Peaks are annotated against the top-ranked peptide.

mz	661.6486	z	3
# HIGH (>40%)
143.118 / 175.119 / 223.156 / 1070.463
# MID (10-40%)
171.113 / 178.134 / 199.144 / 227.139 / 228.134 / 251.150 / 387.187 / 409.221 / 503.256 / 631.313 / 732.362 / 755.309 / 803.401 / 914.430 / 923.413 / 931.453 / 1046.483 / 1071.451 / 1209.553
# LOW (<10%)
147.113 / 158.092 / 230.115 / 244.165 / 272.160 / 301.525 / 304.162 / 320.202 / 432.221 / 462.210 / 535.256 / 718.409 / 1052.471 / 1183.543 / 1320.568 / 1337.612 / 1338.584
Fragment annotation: y(1) +R (175.119); y(2) +E (304.162); y(3) +Q (432.221); y(4) +A (503.256); y(5) +Q (631.313); y(6) +T (732.362); y(7) +A (803.401); y(8) +Q (931.453); y(9) +D (1046.483); y(10) +Y (1209.553); y(11) +Q (1337.612); b(1) +(cam)-L (171.113); b(2) +T (272.160); b(3) +D (387.187); b(8) (1052.471); y(1)-NH3 (158.092); y(8)-NH3 (914.430); y(11)-NH3 (1320.568); a(1) (143.118); a(2) (244.165); TQ internal (230.115)
Peptide candidates: {"(cam)-LTDMKQYDQATQAQER": "90%"}
Calculated mass: 1981.9164 Da; Residues the ladder does not order: M4-K5

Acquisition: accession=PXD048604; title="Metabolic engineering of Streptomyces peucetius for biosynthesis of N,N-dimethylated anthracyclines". The sample was obtained from Streptomyces peucetius subsp. caesius. enzyme=trypsin. Instrument: Q Exactive HF (fragmentation by HCD).